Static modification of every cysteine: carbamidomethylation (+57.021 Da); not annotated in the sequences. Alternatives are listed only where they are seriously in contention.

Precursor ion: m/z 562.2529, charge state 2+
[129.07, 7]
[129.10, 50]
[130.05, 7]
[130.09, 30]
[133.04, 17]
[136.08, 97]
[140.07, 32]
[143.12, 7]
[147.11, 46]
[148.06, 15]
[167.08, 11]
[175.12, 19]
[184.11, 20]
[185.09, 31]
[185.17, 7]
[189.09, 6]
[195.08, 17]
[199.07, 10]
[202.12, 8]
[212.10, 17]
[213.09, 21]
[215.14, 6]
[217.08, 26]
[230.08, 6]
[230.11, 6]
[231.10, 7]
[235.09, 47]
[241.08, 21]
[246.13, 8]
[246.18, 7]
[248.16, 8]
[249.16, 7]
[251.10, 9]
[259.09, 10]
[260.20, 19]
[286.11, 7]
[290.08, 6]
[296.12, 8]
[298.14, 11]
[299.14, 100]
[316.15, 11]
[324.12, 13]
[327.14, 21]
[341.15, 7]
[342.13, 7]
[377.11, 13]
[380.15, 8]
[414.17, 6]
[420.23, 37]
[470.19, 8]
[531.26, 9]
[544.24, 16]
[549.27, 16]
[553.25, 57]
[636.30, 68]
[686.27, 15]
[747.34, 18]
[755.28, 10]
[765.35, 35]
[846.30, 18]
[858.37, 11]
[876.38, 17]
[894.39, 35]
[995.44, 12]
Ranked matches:
1. QTEESECLK (99%)
Formula: C44H74N12O20S
Precursor error: +4.4 ppm
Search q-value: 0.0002
Measured neutral mass: 1122.491 Da
Order taken from the database: none
Fragment assignments:
ion	m/z
y_1-H2O+	129.10
y_1-NH3+	130.09
Imm-C(cam)	133.04
y_1+	147.11
internal-ES-CO	189.09
internal-ES-H2O	199.07
a_2+	202.12
b_2-H2O+	212.10
b_2-NH3+	213.09
internal-ES	217.08
b_2+	230.11
internal-TE	231.10
internal-EE-H2O	241.08
internal-EE	259.09
y_2+	260.20
internal-EC	290.08
b_3-H2O+	341.15
b_3-NH3+	342.13
internal-SEC	377.11
y_3+	420.23
b_4-H2O+	470.19
y_4-H2O+	531.26
y_4+	549.27
precursor-H2O++	553.25
y_5+	636.30
b_6-H2O+	686.27
y_6-H2O+	747.34
y_6+	765.35
b_7-H2O+	846.30
y_7-H2O+	876.38
y_7+	894.39
y_8+	995.44

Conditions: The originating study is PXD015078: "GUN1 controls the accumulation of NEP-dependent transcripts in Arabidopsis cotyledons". Taxon: Arabidopsis thaliana. The sample: strain: Col-0; genotype: wild type; material: seedlings (cotyledons); treatment: none (no lincomycin); time: 6 days after sowing; extract: soluble protein fraction. The proteins had been digested by trypsin. Instrument used: Q Exactive.